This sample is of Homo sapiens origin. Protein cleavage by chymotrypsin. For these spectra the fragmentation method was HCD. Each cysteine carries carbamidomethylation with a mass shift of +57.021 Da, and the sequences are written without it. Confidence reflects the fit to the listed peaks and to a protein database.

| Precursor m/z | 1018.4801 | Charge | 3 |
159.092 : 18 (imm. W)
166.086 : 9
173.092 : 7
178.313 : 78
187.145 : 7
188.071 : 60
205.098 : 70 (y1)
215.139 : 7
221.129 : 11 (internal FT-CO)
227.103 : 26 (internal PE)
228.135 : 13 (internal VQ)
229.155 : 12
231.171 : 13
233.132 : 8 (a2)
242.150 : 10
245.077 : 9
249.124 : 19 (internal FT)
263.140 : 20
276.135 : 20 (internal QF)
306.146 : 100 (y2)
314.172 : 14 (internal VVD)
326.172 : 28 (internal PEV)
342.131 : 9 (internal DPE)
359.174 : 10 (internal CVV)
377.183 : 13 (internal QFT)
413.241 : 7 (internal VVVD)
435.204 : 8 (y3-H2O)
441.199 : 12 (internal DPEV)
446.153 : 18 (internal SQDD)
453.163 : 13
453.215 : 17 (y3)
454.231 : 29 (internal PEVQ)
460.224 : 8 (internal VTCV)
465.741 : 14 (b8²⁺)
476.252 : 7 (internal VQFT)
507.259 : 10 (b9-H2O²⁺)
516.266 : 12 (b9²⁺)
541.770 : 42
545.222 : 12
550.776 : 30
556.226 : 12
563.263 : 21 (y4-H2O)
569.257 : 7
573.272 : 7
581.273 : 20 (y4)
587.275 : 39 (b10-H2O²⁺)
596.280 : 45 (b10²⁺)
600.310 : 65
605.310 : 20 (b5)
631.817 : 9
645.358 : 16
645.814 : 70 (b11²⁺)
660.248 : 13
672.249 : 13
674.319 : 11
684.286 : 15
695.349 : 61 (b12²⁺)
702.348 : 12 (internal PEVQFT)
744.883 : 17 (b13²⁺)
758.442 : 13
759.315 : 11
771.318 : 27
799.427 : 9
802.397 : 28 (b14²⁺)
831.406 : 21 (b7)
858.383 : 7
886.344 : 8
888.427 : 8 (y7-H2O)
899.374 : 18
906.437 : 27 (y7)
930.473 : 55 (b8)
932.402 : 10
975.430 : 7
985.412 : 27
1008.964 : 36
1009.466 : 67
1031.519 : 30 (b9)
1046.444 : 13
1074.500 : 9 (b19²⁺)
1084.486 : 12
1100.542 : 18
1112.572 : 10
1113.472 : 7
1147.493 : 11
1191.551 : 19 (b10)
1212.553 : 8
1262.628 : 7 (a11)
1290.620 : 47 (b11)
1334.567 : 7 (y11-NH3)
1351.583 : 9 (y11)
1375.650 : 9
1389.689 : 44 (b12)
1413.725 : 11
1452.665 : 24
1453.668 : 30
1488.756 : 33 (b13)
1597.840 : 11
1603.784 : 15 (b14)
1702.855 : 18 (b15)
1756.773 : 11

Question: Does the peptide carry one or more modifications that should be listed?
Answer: Yes, the following: oxidation on M1.

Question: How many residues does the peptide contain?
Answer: Its length is 26 residues.

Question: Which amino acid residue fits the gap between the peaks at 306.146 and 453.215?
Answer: The gap amounts to 147.069; the matching residue is phenylalanine (F) at residue mass 147.068.

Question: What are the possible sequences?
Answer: M(+15.99)ISRTPEVTCVVVDVSQDDPEVQFTW - very high, 99%

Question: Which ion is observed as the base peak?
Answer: For m/z 306.146, the assignment is y2: the last 2 residues (TW), charge 1+.